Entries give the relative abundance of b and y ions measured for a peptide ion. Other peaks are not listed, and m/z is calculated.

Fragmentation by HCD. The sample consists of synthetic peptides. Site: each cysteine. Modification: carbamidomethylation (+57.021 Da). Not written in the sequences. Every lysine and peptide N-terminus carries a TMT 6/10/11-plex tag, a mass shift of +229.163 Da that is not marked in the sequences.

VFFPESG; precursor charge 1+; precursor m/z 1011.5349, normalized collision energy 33
329.239 | 65 = b1; 389.167 | 19 = y4;
476.307 | 100 = b2; 536.235 | 5 = y5;
623.375 | 71 = b3; 720.428 | 2 = b4;
849.471 | 8 = b5; 936.503 | 3 = b6

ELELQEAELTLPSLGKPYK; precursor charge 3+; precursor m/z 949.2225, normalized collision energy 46
359.213 | 42 = b1; 376.276 | 25 = y1;
472.297 | 28 = b2; 497.328 | 1 = y4 2+;
525.839 | 2 = y5 2+; 539.339 | 6 = y2;
601.339 | 100 = b3; 636.392 | 41 = y3;
674.424 | 3 = y8 2+; 714.424 | 46 = b4;
842.482 | 34 = b5; 971.525 | 25 = b6;
993.650 | 2 = y4; 1042.562 | 13 = b7;
1050.671 | 3 = y5; 1163.755 | 1 = y6;
1171.604 | 15 = b8; 1250.787 | 1 = y7;
1284.688 | 2 = b9; 1347.840 | 3 = y8

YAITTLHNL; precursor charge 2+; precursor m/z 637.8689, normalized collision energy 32
132.102 | 7 = y1; 246.145 | 12 = y2;
383.204 | 52 = y3; 464.271 | 13 = b2;
515.300 | 61 = b7 2+; 572.322 | 58 = b8 2+;
577.355 | 27 = b3; 678.402 | 24 = b4;
779.450 | 83 = b5; 892.534 | 100 = b6

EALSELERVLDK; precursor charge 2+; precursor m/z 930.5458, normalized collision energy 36
359.213 | 15 = b1; 376.276 | 100 = y1;
430.250 | 12 = b2; 491.303 | 6 = y2;
543.334 | 12 = b3; 551.345 | 6 = y7 2+;
579.322 | 3 = b8 2+; 604.387 | 5 = y3;
630.366 | 6 = b4; 703.455 | 8 = y4;
715.924 | 3 = y10 2+; 742.912 | 53 = b11 2+;
751.443 | 18 = y11 2+; 759.409 | 11 = b5;
859.556 | 7 = y5; 872.493 | 5 = b6;
1001.535 | 7 = b7; 1101.683 | 5 = y7;
1157.636 | 4 = b8; 1317.758 | 7 = y9;
1369.789 | 3 = b10; 1430.842 | 6 = y10;
1484.816 | 50 = b11; 1501.879 | 5 = y11